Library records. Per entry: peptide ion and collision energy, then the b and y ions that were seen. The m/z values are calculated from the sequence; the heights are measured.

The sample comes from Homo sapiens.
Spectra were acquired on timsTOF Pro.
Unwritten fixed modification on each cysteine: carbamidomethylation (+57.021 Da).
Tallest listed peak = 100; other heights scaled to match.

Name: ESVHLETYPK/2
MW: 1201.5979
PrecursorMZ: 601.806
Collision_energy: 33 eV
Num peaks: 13
217.082 40 b2
244.166 100 y2
407.229 13 y3
453.209 44 b4
508.277 21 y4
566.293 37 b5
637.319 34 y5
695.336 37 b6
750.403 67 y6
796.384 37 b7
887.462 23 y7
959.447 8 b8
1073.563 7 y9

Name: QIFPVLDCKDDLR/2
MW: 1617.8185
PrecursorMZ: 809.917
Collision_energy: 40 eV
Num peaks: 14
242.150 91 b2
288.203 100 y2
389.218 55 b3
403.230 59 y3
518.257 60 y4
646.352 63 y5
806.383 21 y6
813.451 25 b7
921.409 38 y7
1034.494 52 y8
1133.562 24 y9
1230.615 47 y10
1331.630 47 b11
1377.683 89 y11

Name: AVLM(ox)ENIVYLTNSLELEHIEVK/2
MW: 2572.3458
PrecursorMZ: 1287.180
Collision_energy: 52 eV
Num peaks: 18
375.224 63 y3
431.232 76 b4
488.308 98 y4
625.367 47 y5
674.318 100 b6
754.409 60 y6
787.402 42 b7
867.493 37 y7
886.470 46 b8
996.536 34 y8
1049.534 55 b9
1109.620 73 y9
1162.618 12 b10
1263.665 64 b11
1310.695 30 y11
1377.708 59 b12
1411.743 36 y12
1524.827 39 y13